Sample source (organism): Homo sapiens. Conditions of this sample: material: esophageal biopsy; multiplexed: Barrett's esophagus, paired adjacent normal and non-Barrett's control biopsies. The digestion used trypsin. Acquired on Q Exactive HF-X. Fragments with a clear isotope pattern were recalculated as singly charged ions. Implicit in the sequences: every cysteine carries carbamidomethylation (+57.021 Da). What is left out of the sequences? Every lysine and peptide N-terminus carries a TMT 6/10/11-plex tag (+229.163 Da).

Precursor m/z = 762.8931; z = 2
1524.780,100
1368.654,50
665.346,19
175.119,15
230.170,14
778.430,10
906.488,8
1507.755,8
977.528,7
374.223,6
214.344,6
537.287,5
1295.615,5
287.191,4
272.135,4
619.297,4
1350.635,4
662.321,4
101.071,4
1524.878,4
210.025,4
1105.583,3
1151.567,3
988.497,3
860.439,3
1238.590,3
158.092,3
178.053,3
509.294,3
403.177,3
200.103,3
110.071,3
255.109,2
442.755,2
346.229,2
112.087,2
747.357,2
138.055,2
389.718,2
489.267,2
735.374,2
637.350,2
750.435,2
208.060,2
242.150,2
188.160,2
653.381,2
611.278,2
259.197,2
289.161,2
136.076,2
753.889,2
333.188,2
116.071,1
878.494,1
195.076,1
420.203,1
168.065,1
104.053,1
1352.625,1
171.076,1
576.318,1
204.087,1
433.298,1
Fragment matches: 175.12 is y1 +R, 289.16 is y2 +N, 420.20 is y3 +M, 619.30 is y5 +AQ, 747.36 is y6 +Q, 860.44 is y7 +L, 988.50 is y8 +Q, 1151.57 is y9 +Y, 1238.59 is y10 +S, 287.19 is b1 +G, 374.22 is b2 +S, 537.29 is b3 +Y, 665.35 is b4 +Q, 778.43 is b5 +L, 906.49 is b6 +Q, 977.53 is b7 +A, 1105.58 is b8 +Q, 158.09 is y1-NH3, 272.14 is y2-NH3, 403.18 is y3-NH3, 259.20 is a1, 346.23 is a2, 509.29 is a3, 637.35 is a4, 750.44 is a5, 878.49 is a6, 753.89 is parent-H2O²⁺, 1524.78 is parent, 101.07 is imm. Q, 104.05 is imm. M, 112.09 is imm. R-NH3, 136.08 is imm. Y, 230.17 is tag ion
Hits:
1. GSYQLQAQMNR (confidence 0.99)
Formula: C61[13C]4H106N19[15N]O20S
Calculated monoisotopic mass: 1523.7718 Da
Cleavages seen: 10 of 10
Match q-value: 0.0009
From protein: WD repeat-containing protein 13 (WDR13, Q9H1Z4)
Position in protein: 115-125
Protein's organism: Homo sapiens
Measured neutral mass: 1523.772 Da